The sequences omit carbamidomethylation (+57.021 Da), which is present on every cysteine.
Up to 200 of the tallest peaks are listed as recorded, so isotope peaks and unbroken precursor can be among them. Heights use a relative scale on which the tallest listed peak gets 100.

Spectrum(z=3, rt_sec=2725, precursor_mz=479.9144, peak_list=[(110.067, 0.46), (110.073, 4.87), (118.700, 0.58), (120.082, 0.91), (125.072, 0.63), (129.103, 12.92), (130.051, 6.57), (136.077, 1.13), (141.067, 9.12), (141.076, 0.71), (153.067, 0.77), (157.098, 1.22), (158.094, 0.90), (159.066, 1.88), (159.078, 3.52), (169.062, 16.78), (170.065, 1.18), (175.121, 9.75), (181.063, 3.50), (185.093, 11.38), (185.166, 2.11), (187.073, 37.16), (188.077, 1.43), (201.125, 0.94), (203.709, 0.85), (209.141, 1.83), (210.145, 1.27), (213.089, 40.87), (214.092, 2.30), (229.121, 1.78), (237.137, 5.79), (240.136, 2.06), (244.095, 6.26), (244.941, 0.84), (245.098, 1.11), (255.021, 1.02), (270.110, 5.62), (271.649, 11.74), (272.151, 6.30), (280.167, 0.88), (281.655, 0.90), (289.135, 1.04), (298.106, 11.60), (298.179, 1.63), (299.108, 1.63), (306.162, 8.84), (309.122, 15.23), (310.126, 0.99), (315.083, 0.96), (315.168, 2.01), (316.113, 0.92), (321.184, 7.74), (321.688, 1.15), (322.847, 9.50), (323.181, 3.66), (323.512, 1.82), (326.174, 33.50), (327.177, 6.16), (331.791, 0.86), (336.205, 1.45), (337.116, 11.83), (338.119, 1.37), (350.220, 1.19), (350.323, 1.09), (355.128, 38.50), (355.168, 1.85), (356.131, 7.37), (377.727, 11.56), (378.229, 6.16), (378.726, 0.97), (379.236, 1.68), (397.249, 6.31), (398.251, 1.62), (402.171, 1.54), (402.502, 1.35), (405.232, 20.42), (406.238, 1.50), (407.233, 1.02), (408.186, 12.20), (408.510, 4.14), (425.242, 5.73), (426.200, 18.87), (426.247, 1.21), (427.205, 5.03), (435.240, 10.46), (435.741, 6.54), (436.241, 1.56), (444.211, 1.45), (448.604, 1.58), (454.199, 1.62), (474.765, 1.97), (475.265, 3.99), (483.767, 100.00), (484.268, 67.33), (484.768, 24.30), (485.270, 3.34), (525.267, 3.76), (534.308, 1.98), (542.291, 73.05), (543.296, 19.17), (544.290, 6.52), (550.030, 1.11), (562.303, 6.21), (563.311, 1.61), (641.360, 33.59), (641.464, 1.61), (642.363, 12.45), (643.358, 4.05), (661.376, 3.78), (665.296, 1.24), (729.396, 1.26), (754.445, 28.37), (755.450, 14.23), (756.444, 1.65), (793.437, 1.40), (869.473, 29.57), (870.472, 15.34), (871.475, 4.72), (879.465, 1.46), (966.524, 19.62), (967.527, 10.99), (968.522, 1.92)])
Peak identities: y1 at 175.121, y2 at 306.162, y3 at 405.232, y4 at 542.291, y4++ at 271.649, y5 at 641.360, y5++ at 321.184, y6 at 754.445, y6++ at 377.727, y7 at 869.473, y7++ at 435.240, y8 at 966.524, y8++ at 483.767, b2 at 187.073, b3 at 316.113, y1-NH3 at 158.094, y2-NH3 at 289.135, y4-NH3 at 525.267, y8-H2O++ at 474.765, b2-H2O at 169.062, b3-H2O at 298.106, b4-H2O at 355.128, b5-H2O at 454.199, a2 at 159.078, int. GV-CO at 129.103, int. GV at 157.098, int. PD-CO at 185.093, int. DL-CO at 201.125, int. VH-CO at 209.141, int. PD at 213.089, int. DL at 229.121, int. VH at 237.137, int. GEG at 244.095, int. PDL at 326.174, int. VHV at 336.205, int. LVH at 350.220, int. VPDL at 425.242, int. PDLVH at 562.303, int. PDLVHV at 661.376, Imm-H at 110.073, b2-H2O iso1 at 170.065, b2 iso1 at 188.077, int. PD iso1 at 214.092, int. GEG iso1 at 245.098, y4++ iso1 at 272.151, b3-H2O iso1 at 299.108, y5++ iso1 at 321.688, int. PDL iso1 at 327.177, b4-H2O iso1 at 356.131, y6++ iso1 at 378.229, y3 iso1 at 406.238, int. VPDL iso1 at 426.247, y7++ iso1 at 435.741, y7++ iso2 at 436.241, y8++ iso1 at 484.268, y8++ iso2 at 484.768, y8++ iso3 at 485.270, y4 iso1 at 543.296, int. PDLVH iso1 at 563.311, y5 iso1 at 642.363, y6 iso1 at 755.450, y7 iso1 at 870.472, y7 iso2 at 871.475, y8 iso1 at 967.527
Shortlist:
- Q[Deamidated]GEGVPDLVHVMR | 0.99
Mods: deamidation on Q1 | Elemental formula: C61H100N18O20S | Calculated monoisotopic mass: 1436.7082 Da | Mass error: +9.1 ppm | Share of listed intensity explained: 82% | Backbone bonds with an ion: 10 of 12 | Protein: Protein phosphatase 1A (PPM1A, P35813) | Position in protein: 323-335 | Taxon: Homo sapiens | Measured neutral mass: 1436.721 Da

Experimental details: The sample was prepared from Homo sapiens. Protein cleavage by trypsin. The peptide ions were fragmented by HCD.